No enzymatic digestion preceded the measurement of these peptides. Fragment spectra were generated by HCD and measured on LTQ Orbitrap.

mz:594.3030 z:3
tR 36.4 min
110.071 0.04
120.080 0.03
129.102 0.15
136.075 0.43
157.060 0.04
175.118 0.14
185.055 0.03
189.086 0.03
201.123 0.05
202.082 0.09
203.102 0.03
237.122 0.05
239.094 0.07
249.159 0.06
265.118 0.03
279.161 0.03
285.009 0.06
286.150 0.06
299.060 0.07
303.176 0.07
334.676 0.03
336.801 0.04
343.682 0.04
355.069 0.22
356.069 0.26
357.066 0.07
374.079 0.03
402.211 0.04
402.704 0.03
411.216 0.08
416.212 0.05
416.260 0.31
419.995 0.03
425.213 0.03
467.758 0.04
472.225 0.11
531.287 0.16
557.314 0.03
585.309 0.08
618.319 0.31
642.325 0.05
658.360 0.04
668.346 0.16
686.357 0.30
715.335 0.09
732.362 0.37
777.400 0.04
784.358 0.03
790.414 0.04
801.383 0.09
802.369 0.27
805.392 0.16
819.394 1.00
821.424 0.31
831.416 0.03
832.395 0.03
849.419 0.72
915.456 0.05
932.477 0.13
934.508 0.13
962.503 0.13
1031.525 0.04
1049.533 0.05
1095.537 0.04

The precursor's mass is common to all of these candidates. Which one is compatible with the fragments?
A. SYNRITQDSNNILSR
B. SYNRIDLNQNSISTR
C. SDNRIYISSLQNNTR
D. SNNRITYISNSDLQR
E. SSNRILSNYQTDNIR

Answer: D
Matched b and y fragment ions: 1 for A, 1 for B, 1 for C, 19 for D and 2 for E.

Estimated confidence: 0.99
Ion assignments: 175.118 is y1, 303.176 is y2, 416.260 is y3, 531.287 is y4, 618.319 is y5, 732.362 is y6, 819.394 is y7, 932.477 is y8, 1095.537 is y9, 790.414 is y13^2, 202.082 is b2, 472.225 is b4, 585.309 is b5, 686.357 is b6, 343.682 is b6^2, 849.419 is b7, 425.213 is b7^2, 962.503 is b8, 1049.533 is b9, 286.150 is y2-NH3, 715.335 is y6-NH3, 801.383 is y7-H2O, 802.369 is y7-NH3, 915.456 is y8-NH3, 185.055 is b2-NH3, 668.346 is b6-H2O, 334.676 is b6-H2O^2, 831.416 is b7-H2O, 832.395 is b7-NH3, 416.212 is b7-H2O^2, 1031.525 is b9-H2O, 557.314 is a5, 658.360 is a6, 821.424 is a7, 934.508 is a8, 201.123 is internal IS, 237.122 is internal TY-CO, 265.118 is internal TY, 136.075 is immonium Y